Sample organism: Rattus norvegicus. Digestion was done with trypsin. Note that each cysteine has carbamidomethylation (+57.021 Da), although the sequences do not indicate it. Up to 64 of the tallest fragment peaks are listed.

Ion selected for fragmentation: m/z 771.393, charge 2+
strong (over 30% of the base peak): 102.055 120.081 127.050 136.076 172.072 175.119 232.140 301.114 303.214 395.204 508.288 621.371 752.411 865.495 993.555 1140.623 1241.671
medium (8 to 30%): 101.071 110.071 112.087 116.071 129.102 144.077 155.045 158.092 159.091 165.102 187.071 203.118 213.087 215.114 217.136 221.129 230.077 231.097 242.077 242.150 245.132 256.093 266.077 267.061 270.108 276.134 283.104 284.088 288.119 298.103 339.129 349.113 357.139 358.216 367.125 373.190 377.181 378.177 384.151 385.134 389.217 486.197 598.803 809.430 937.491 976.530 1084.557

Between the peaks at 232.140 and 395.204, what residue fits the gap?
With a residue mass of 163.063, tyrosine (Y) matches the gap of 163.064.

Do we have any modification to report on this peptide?
No, there is none to report.

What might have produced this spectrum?
NGETFQLMLLYGR
Confidence in the match: very high, 99%

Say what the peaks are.
120.081 -> imm. F | 172.072 -> b2 | 752.411 -> y6 | 865.495 -> y7 | 395.204 -> y3 | 1140.623 -> y9 | 301.114 -> b3 | 993.555 -> y8 | 508.288 -> y4 | 232.140 -> y2 | 1241.671 -> y10 | 175.119 -> y1 | 621.371 -> y5 | 102.055 -> imm. E | 136.076 -> imm. Y | 144.077 -> a2 | 378.177 -> y3-NH3 | 155.045 -> b2-NH3 | 101.071 -> imm. Q | 276.134 -> int FQ | 284.088 -> b3-NH3 | 245.132 -> int LM | 158.092 -> y1-NH3 | 384.151 -> b4-H2O | 385.134 -> b4-NH3 | 976.530 -> y8-NH3 | 358.216 -> int LML | 213.087 -> int ET-H2O | 288.119 -> int GET | 215.114 -> y2-NH3 | 187.071 -> int GE | 270.108 -> int GET-H2O | 112.087 -> imm. R-NH3 | 242.150 -> int QL | 373.190 -> int QLM | 377.181 -> int TFQ | 217.136 -> int LM-CO | 389.217 -> int FQL | 231.097 -> int ET | 283.104 -> b3-H2O

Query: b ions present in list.
b2 and b3.

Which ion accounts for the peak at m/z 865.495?
What appears at m/z 865.495 is y7, namely the last 7 residues (LMLLYGR), charge 1+.

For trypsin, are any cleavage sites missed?
None.

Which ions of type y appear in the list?
y1, y2, y3, y4, y5, y6, y7, y8, y9 and y10.